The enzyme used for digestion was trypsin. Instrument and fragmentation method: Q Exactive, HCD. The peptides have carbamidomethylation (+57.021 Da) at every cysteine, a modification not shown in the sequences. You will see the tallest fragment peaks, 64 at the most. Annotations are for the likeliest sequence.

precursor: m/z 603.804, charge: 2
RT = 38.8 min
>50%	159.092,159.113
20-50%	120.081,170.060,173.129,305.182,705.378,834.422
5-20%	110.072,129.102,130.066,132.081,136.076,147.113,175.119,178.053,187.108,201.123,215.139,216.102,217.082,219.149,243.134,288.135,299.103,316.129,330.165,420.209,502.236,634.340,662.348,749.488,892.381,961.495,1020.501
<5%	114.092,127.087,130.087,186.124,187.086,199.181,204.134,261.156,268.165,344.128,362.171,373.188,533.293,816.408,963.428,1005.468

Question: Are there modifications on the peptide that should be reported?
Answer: Nope.

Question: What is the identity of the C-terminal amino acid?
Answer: The residue is lysine (K).

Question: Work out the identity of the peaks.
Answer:
159.092,imm. W
159.113,a2
705.378,y7
834.422,y8
305.182,y3
129.102,y1-H2O
316.129,int(WE)
634.340,y6
1020.501,y9
420.209,y4
147.113,y1
215.139,int(TL)
187.108,b2
330.165,int(TLD)
288.135,int(WE-CO)
217.082,int(DT)
204.134,y2
186.124,y2-H2O
816.408,y8-H2O
373.188,b3
130.087,y1-NH3
533.293,y5

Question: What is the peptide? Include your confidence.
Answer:
  SVWEATLDTGK, probability 99%

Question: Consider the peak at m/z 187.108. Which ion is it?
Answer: The signal at m/z 187.108 is annotated b2: the first 2 residues (SV), charge 1+.

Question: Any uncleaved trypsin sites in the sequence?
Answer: No, none.

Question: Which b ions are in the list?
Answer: b2 and b3.